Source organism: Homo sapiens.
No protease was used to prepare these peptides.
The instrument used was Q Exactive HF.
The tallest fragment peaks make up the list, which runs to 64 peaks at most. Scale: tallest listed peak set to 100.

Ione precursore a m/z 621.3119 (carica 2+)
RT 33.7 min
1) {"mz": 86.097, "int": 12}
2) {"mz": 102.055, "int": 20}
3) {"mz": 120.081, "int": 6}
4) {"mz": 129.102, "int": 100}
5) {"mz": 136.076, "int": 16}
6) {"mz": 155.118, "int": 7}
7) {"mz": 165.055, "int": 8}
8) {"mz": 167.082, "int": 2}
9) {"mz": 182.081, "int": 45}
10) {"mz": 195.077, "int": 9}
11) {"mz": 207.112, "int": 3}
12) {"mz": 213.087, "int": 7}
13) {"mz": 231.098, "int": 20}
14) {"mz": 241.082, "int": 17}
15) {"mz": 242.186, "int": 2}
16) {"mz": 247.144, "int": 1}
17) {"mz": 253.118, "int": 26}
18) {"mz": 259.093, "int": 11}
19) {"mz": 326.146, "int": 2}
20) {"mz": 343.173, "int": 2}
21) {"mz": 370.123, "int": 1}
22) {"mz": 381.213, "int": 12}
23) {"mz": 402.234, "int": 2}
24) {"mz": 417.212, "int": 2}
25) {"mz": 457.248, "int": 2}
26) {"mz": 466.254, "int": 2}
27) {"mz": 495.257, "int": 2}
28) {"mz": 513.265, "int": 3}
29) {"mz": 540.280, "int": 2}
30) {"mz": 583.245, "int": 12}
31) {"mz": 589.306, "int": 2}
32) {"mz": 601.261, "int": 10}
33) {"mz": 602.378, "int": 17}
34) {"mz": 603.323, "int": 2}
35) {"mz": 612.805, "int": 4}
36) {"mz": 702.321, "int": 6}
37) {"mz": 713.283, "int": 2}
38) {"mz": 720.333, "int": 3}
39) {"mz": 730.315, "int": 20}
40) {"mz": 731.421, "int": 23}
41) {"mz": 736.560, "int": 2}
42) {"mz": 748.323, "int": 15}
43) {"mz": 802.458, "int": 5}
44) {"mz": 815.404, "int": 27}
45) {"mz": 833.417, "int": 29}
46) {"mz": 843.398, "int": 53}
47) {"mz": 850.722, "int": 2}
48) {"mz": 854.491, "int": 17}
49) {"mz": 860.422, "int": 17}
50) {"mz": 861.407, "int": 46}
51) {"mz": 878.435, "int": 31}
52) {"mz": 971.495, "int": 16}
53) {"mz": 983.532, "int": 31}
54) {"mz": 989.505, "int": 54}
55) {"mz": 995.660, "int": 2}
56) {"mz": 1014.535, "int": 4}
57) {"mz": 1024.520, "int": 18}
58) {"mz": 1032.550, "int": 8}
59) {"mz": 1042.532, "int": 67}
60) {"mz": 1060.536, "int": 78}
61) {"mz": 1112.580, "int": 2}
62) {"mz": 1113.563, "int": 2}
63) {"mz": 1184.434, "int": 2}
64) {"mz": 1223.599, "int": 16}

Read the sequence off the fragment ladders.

With m/z 621.3119 and charge 2+, the precursor has a neutral mass of 1240.609 Da.

y ions, from the C-terminus, starting at water plus a proton (19.018):
y1 182.081: +163.063 = Y
y2 253.118: +71.037 = A
y3 381.213: +128.095 = K
y? 854.491: +473.278 = residues left unassigned
y? 983.532: +129.041 = E
y? 1112.580: +129.048 = E
Between the last y ion and the whole peptide (MH+): 129.04 = E

b ladder (N-terminus first), start = proton (1.007):
b2 259.093: +258.086 = perhaps E + E
b? 601.261: +342.168 = a gap that may be R + W (this step gives no order)
b? 748.323: +147.062 = F
b? 861.407: +113.084 = L/I
b? 989.505: +128.098 = K
b? 1060.536: +71.031 = A
What remains between the final b ion and the whole peptide (MH+, less water)? 163.07 = Y

From b 601.261, y 854.491 and the neutral mass: 213.13 = a gap that may be G + R, or N + V (this step gives no order)

Result: EEE<213.13>FLKAY, incomplete where a mass is shown. Any L could be I.

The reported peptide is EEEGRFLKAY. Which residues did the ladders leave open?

GR accounts for the 213.13 gap (calc. 213.123).
Calculated mass 1240.609 Da; observed 1240.609 Da.

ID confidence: almost certain, 99%
Matched peaks: {"imm. L/I": 86.097, "a1": 102.055, "imm. F": 120.081, "imm. Y": 136.076, "y1": 182.081, "a2": 231.098, "b2-H2O": 241.082, "internal LK": 242.186, "y2": 253.118, "b2": 259.093, "internal EGR": 343.173, "b3-H2O": 370.123, "y3": 381.213, "b8^2+": 495.257, "b5-H2O": 583.245, "b5": 601.261, "prec-NH3^2+": 612.805, "a6": 720.333, "b6-H2O": 730.315, "b6": 748.323, "a7": 833.417, "b7-H2O": 843.398, "y7": 854.491, "b7": 861.407, "b8-H2O": 971.495, "y8": 983.532, "b8": 989.505, "a9": 1032.550, "b9-H2O": 1042.532, "b9": 1060.536, "y9": 1112.580}